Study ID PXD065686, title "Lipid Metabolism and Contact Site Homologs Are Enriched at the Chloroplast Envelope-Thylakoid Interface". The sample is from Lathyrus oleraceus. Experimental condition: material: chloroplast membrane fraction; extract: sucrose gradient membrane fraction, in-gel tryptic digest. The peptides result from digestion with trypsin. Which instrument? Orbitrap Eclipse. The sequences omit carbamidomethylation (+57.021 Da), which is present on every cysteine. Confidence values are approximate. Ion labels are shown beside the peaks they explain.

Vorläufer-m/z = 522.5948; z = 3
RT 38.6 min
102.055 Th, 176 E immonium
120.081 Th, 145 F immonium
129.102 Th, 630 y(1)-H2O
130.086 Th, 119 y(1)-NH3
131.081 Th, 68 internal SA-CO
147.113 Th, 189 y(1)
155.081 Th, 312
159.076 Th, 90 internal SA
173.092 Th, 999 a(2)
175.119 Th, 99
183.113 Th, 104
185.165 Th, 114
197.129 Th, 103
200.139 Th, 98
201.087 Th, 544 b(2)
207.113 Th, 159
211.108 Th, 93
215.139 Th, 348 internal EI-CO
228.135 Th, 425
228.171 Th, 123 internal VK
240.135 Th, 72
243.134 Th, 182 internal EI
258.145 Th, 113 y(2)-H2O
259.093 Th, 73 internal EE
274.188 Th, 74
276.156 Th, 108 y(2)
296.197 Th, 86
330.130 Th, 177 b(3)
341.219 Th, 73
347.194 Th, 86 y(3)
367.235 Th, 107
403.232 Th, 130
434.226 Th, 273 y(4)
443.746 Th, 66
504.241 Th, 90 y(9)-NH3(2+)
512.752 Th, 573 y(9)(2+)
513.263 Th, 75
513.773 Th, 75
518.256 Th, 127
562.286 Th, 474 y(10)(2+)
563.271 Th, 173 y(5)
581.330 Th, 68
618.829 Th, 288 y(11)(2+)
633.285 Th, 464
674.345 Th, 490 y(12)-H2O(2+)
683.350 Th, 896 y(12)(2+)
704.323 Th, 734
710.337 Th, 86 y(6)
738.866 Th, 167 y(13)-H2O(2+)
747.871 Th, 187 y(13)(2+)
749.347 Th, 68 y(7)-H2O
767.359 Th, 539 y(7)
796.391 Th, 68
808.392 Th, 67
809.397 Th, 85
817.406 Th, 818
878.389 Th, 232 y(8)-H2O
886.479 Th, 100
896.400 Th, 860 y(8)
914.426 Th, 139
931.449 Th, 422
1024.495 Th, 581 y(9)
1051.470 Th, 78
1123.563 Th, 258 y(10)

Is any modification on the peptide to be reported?
No, nothing to report.

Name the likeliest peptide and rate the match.
1. AEEIVKEGFESAEK (confident, 99%)
Probable co-eluting peptide: INLADDEVR [z=2] - y(1) 175.12, b(2) 228.14, y(2) 274.19, b(3) 341.22, y(3) 403.23, y(4) 518.26, y(5) 633.29, y(6) 704.32, y(7) 817.41, y(8) 931.45